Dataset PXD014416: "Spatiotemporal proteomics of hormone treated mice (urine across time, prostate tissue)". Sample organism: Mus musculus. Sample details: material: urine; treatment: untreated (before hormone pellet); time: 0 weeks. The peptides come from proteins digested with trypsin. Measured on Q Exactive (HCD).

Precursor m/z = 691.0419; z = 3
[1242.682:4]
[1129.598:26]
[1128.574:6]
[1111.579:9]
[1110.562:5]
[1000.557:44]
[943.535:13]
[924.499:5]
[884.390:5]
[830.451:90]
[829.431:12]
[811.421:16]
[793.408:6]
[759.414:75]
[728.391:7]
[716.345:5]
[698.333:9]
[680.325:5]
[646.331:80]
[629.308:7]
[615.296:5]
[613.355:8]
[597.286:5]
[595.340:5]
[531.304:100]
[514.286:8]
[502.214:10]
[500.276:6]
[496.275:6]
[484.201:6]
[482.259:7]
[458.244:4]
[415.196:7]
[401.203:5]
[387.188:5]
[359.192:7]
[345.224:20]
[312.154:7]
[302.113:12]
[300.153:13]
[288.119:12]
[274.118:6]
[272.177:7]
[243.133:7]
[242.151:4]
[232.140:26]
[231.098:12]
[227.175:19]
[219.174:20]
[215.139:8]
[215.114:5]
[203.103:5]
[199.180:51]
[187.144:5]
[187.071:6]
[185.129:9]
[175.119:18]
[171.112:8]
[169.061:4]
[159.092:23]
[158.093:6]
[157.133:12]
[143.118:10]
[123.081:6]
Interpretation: LITEGVDTLEGLALDWIGR (0.99)
Molecular formula: C93H151N23O30; Monoisotopic mass: 2070.0997 Da; Explained intensity: 87%; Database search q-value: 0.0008; Protein: Pro-epidermal growth factor (Egf, P01132); Taxon: Mus musculus
Ions assigned: 175.119 is y1 | 232.140 is y2 | 345.224 is y3 | 531.304 is y4 | 646.331 is y5 | 759.414 is y6 | 830.451 is y7 | 943.535 is y8 | 1000.557 is y9 | 1129.598 is y10 | 1242.682 is y11 | 227.175 is b2 | 514.286 is b5 | 613.355 is b6 | 829.431 is b8 | 1128.574 is b11 | 158.093 is y1-NH3 | 215.114 is y2-NH3 | 629.308 is y5-NH3 | 1111.579 is y10-H2O | 496.275 is b5-H2O | 595.340 is b6-H2O | 811.421 is b8-H2O | 924.499 is b9-H2O | 1110.562 is b11-H2O | 199.180 is a2 | 143.118 is int. GL-CO | 157.133 is int. LA-CO | 169.061 is int. EG-H2O | 171.112 is int. GL | 185.129 is int. LA | 187.071 is int. EG | 187.144 is int. IT-CO | 203.103 is int. TE-CO | 215.139 is int. IT | 231.098 is int. TE | 242.151 is int. GLA | 243.133 is int. LE | 274.118 is int. DW-CO | 288.119 is int. TEG | 300.153 is int. LEG | 302.113 is int. DW | 387.188 is int. TEGV | 401.203 is int. ITEG | 415.196 is int. LDW | 159.092 is immonium W